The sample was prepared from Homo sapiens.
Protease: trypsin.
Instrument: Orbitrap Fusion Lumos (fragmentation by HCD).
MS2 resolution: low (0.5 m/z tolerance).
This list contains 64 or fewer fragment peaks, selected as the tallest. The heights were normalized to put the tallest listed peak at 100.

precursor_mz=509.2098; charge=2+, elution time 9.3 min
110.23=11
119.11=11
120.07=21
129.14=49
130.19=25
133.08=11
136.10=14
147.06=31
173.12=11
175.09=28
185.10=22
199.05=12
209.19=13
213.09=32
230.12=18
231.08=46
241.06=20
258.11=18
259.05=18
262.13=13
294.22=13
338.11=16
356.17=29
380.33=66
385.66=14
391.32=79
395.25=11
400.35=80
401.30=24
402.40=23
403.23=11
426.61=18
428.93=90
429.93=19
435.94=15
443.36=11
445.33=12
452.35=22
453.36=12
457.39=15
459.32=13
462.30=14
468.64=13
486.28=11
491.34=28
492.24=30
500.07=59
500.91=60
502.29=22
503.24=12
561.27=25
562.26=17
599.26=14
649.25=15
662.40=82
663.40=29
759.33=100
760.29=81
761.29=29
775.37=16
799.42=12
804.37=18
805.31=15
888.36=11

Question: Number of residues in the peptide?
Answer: 8 amino acid residues.

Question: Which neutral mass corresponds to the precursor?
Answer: From (m/z − 1.00728) × 2 we get 1016.405 Da.

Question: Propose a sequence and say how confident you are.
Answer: EENEDPER (prob. 0.95)

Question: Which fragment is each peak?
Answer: {"175.09": "y1", "759.33": "y6", "380.33": "y6(2+)", "888.36": "y7", "259.05": "b2", "502.29": "b4", "241.06": "b2-H2O", "356.17": "b3-NH3", "599.26": "b5-H2O", "231.08": "a2", "500.07": "precursor-H2O(2+)"}

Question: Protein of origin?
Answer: Partitioning defective 3 homolog B (PARD3B, Q8TEW8), residues 858 to 865.